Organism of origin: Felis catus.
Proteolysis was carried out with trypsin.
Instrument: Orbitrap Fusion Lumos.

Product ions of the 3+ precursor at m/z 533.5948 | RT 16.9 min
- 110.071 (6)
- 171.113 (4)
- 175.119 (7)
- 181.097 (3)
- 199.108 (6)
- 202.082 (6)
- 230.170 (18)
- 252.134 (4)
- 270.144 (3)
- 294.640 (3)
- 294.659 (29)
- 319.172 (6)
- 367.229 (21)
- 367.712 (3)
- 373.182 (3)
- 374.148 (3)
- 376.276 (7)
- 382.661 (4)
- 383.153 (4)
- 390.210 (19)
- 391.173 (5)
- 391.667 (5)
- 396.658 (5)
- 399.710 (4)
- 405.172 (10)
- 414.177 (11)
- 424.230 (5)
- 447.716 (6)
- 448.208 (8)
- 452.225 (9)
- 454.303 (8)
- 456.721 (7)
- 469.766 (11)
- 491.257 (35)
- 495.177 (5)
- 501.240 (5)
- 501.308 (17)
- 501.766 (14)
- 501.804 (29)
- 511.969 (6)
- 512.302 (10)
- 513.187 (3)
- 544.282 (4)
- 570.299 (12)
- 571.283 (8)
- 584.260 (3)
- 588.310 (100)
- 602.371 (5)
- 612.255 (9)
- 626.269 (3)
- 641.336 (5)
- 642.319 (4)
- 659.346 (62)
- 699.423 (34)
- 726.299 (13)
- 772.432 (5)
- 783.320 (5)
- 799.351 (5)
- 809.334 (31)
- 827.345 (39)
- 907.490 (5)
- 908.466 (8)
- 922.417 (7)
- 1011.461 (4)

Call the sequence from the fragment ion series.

The precursor at m/z 533.5948 with charge 3+ has a neutral mass of 1597.763 Da.

y series (read from the C-terminus; start 19.018, water plus a proton):
y1 175.119: +156.101 = R
y3 319.172: +144.053 = a gap consistent with G + S
y4 390.210: +71.038 = A
y5 491.257: +101.047 = T
y6 588.310: +97.053 = P
y7 659.346: +71.036 = A
y8 772.432: +113.086 = L/I
Interval from the last y ion to the full peptide (MH+): 826.34 = an open gap

b-ion ladder, read starting at the N-terminus, from a single proton (1.007):
b2 202.082: +201.075 = a gap consistent with N + S
b4 452.225: +250.143 = a gap consistent with H + L/I
b5 612.255: +160.030 = C(+57.02)
b6 726.299: +114.044 = N
b7 827.345: +101.046 = T
b9 1011.461: +184.116 = a gap consistent with A + L/I

From these steps alone: (201.075 Da)(250.143 Da)C(cam)NTLAPTA(144.053 Da)R. L stands for leucine or isoleucine, which have the same mass.

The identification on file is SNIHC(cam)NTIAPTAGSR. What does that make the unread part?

201.075 Da is SN, whose residues add up to 201.075.
250.143 Da is IH, whose residues add up to 250.143.
144.053 Da is GS, whose residues add up to 144.053.
Whole peptide: calculated 1597.763 Da, measured 1597.763.

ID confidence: 99%
Explained peaks:
ion	m/z
Imm-H	110.071
int. PT-CO	171.113
y1	175.119
int. PT-H2O	181.097
int. PT	199.108
b2	202.082
int. APT-H2O	252.134
int. APT	270.144
y6++	294.659
y3	319.172
y4-NH3	373.182
y4	390.210
b7-H2O++	405.172
b7++	414.177
a4	424.230
b4	452.225
y5	491.257
int. HC(cam)NT	513.187
y6-H2O	570.299
y6-NH3	571.283
a5	584.260
y6	588.310
b5	612.255
y7-H2O	641.336
y7-NH3	642.319
y7	659.346
b6	726.299
y8	772.432
a7	799.351
b7-H2O	809.334
b7	827.345
b8-H2O	922.417
b9	1011.461